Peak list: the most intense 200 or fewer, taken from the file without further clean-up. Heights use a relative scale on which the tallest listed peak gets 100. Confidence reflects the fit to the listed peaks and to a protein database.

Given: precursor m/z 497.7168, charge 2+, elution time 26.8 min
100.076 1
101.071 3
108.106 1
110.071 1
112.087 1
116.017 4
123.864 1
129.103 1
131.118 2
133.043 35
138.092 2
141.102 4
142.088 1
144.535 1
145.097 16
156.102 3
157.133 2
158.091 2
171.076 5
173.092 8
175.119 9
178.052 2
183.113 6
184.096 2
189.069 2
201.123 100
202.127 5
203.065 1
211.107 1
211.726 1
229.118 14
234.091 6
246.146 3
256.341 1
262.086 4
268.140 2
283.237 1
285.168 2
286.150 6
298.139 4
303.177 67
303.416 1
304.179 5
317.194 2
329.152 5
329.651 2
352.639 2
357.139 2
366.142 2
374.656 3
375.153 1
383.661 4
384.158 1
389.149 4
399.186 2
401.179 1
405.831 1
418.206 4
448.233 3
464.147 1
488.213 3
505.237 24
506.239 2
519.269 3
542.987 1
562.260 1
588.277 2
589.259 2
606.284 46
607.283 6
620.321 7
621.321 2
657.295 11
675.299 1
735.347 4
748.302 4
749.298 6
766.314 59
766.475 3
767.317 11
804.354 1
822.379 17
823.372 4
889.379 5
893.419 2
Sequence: DLC(+57.02)TSDQR
Certainty: very strong, 99%
Other contenders: n/a
Modifications: carbamidomethylation on C3; Formula: C37H63N13O17S; Monoisotopic mass: 993.4186 Da; Error: +0.5 ppm; Bonds covered: 6 of 7; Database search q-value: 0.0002; Residues whose order the peaks leave open: D1-L2
Ions assigned:
mz,ion
101.071,imm. Q
112.087,imm. R-NH3
133.043,imm. C(cam)
158.091,y(1)-NH3
175.119,y(1)
201.123,a(2)
202.127,a(2) iso1
203.065,internal SD
211.107,b(2)-H2O
229.118,b(2)
234.091,internal C(+57.02)T-CO
262.086,internal C(+57.02)T
285.168,y(2)-H2O
286.150,y(2)-NH3
303.177,y(2)
304.179,y(2) iso1
374.656,y(6)-H2O^2+
383.661,y(6)^2+
389.149,b(3)
401.179,y(3)-NH3
418.206,y(3)
464.147,internal C(+57.02)TSD
488.213,y(4)-NH3
505.237,y(4)
506.239,y(4) iso1
588.277,y(5)-H2O
589.259,y(5)-NH3
606.284,y(5)
607.283,y(5) iso1
748.302,y(6)-H2O
766.314,y(6)
767.317,y(6) iso1
Probably mixed in: TASDTAMAAR (2+), giving b(2) 173.092, y(3) 317.194, b(4) 375.153, y(4) 448.233, y(5) 519.269, y(6) 620.321, y(7) 735.347, y(8) 822.379, y(9) 893.419

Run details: Protein digestion was performed with trypsin. Instrument: Q Exactive (fragmentation by HCD).